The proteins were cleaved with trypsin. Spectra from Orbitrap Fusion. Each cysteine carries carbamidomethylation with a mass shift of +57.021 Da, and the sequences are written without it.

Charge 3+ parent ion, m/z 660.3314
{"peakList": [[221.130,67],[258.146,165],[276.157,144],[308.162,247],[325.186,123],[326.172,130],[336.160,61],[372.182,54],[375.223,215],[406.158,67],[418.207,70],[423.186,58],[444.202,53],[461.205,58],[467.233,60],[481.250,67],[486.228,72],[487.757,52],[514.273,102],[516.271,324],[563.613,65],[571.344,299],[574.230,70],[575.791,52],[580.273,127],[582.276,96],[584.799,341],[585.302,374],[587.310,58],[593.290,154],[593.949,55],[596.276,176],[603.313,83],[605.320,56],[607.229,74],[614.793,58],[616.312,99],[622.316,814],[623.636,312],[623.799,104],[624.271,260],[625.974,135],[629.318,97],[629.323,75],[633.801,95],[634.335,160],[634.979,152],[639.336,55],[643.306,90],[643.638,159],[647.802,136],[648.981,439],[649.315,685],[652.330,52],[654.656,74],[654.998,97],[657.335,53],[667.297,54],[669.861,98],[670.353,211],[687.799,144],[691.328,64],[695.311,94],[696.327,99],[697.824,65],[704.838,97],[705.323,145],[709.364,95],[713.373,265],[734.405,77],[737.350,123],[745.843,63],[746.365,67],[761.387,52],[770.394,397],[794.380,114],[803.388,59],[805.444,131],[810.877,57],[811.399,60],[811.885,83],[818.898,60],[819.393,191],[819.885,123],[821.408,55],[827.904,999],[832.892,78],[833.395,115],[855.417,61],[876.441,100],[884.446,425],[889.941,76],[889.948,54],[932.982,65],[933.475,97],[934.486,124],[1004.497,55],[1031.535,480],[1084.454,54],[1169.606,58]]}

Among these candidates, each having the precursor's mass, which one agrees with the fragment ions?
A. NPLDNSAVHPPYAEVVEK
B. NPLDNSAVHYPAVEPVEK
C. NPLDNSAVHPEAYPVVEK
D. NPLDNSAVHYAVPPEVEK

C, NPLDNSAVHPEAYPVVEK. Matched ions (b and y): 15 for A, 14 for B, 19 for C and 14 for D.

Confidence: almost certain
Ions assigned:
- 276.16: y2
- 375.22: y3
- 571.34: y5
- 734.41: y6
- 805.44: y7
- 934.49: y8
- 1031.54: y9
- 516.27: y9++
- 584.80: y10++
- 634.34: y11++
- 669.86: y12++
- 713.37: y13++
- 770.39: y14++
- 827.90: y15++
- 884.45: y16++
- 932.98: y17++
- 622.32: y17+++
- 325.19: b3
- 811.40: b8
- 704.84: b13++
- 258.15: y2-H2O
- 575.79: y10-H2O++
- 761.39: y14-H2O++
- 818.90: y15-H2O++
- 819.39: y15-NH3++
- 308.16: b3-NH3
- 423.19: b4-NH3
- 624.27: b6-NH3
- 654.66: precursor-NH3+++
- 326.17: int. PLD
- 461.21: int. PEAY
- 585.30: y10++ M+1
- 933.48: y17++ M+1